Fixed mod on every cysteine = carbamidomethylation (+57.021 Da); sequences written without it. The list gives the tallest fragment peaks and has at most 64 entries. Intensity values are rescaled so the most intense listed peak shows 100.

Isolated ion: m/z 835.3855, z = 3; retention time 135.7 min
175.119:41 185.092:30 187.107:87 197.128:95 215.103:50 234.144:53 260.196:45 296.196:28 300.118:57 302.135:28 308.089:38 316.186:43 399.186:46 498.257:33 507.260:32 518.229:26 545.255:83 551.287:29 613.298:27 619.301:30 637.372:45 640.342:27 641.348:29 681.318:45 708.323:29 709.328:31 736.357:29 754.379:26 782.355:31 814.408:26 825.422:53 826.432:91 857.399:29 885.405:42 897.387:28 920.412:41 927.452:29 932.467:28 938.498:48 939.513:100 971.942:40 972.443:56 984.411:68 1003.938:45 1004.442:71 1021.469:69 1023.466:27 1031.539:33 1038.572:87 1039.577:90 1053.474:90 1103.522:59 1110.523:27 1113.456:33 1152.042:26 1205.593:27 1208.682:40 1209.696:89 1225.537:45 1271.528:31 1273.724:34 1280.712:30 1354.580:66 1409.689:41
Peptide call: SDPVVSYRETVSAESDQM(+15.99)CLSK
Conf.: 90%
Modifications: oxidation on M18; Formula: C102H166N28O41S2; Precursor mass error: +5.6 ppm; From protein: Elongation factor 2b (eef2b, Q6P3J5); Organism: Danio rerio; Stretches of unproven order: S1-P3, S6-V11, S12-A13, Q17-M18, C19-L20, S21-K22
Peaks accounted for: y2 (234.144) | b3 (300.118) | b4 (399.186) | b5 (498.257) | y4 (507.260) | y6 (782.355) | y7 (897.387) | y8-64 (920.412) | y17-64^2 (971.942) | y17-64^2+i (972.443) | y8 (984.411) | y17^2 (1003.938) | y17^2+i (1004.442) | y18^2 (1053.474) | y9 (1113.456) | y11 (1271.528)
Likely interfering peptide: DVSSAGLVIANHQDIK (2+, m/z 833.94): b2 (215.103) | y2 (260.196) | b3 (302.135) | y5 (640.342) | y6 (754.379) | y7 (825.422)

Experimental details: Source species: Danio rerio. The sample: material: whole brain homogenate. Proteins were proteolysed with trypsin. Recorded on Q Exactive.